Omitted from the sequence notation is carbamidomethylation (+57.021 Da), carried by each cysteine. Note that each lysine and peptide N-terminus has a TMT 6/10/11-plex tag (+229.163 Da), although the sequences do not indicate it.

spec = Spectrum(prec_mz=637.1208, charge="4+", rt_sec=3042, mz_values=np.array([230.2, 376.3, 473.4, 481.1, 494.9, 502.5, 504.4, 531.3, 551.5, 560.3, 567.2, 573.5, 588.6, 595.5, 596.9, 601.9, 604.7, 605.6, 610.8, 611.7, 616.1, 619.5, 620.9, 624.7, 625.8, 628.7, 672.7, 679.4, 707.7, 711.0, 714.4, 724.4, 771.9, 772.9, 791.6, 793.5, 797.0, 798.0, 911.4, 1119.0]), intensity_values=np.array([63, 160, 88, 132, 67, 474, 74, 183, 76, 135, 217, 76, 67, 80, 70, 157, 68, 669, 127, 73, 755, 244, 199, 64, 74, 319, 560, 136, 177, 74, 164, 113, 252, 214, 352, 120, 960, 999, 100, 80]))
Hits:
1. GEDKDEGPVAEQVKK | 0.99
Precursor mass error: -1.2 ppm | Bond coverage: 7 of 14 | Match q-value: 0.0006 | Protein: Ataxin-2-like protein (ATXN2L, Q8WWM7) | Position in protein: 642-656 | Taxon: Homo sapiens | Observed mass: 2544.454 Da | Stretches of unproven order: G1-E2, K4-D5, P8-E11, Q12-K14
Assigned peaks:
376.3  y1
481.1  y4^2
679.4  y8^2
707.7  y9^2
771.9  y10^2
672.7  y12^3
711.0  y13^3
531.3  b3
502.5  b5^2
567.2  b6^2
595.5  b7^2
793.5  b11^2
724.4  b14^3

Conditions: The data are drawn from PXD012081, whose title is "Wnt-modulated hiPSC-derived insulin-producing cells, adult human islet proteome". Origin (species): Homo sapiens. Experimental condition: run type: fraction series; material: hiPSC-derived pancreatic endocrine cells and adult pancreatic islets (mixed in TMT pool); extract: basic pH reversed-phase peptide fraction. Digestion protease: trypsin. Instrument and fragmentation method: Orbitrap Fusion, CID. Fragment tolerance: 0.5 m/z.